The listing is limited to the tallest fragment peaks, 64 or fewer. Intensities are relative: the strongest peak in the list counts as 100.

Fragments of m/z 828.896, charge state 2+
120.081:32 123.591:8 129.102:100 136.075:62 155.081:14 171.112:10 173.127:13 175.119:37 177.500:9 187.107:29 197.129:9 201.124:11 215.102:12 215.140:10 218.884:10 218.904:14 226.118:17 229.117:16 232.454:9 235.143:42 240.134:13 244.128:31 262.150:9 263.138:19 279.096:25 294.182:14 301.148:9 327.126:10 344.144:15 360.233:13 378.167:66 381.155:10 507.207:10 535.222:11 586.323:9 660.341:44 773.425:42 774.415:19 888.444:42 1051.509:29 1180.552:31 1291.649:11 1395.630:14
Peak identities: 175.119: y1 +R, 360.233: y3 +GK, 660.341: y7, 773.425: y8 +L, 888.444: y9 +D, 1051.509: y10 +Y, 1180.552: y11 +E, 263.138: b2 +VY, 378.167: b3 +D, 235.143: a2, 171.112: internal LG, 187.107: internal DV-CO, 201.124: internal VE-CO, 215.102: internal DV, 229.117: internal VE, 279.096: internal YD, 344.144: internal DVE, 507.207: internal YDVE, 136.075: immonium Y
Shortlist:
1) VYDVEYDLGGGEGKR [0.99]
Modifications: none; Elemental formula: C72H109N19O26; Calculated monoisotopic mass: 1655.7791 Da; Bond coverage: 9 of 14; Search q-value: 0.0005

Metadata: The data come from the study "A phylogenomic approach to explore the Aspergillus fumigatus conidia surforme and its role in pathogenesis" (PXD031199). Sample conditions: material: conidial surface peptides (trypsin shaving); medium: potato dextrose agar. Digestion protease: trypsin. Which instrument? Q Exactive HF.